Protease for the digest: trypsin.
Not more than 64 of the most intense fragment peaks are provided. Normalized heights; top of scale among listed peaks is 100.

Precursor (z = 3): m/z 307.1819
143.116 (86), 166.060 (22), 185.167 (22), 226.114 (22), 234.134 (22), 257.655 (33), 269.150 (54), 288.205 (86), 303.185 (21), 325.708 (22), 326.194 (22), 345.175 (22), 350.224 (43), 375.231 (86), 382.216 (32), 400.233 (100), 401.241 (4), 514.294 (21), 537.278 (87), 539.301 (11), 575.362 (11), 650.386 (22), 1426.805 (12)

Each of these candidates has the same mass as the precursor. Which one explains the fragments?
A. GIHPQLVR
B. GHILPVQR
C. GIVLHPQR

It is C, GIVLHPQR. In terms of matched b and y ions, the counts are 1 for A, 1 for B and 6 for C.

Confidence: 99%
Fragment assignments: a2 (143.116); y4++ (269.150); y2 (303.185); internal VLH (350.224); y6++ (375.231); y3 (400.233); y3 M+1 (401.241); y4 (537.278); y5 (650.386)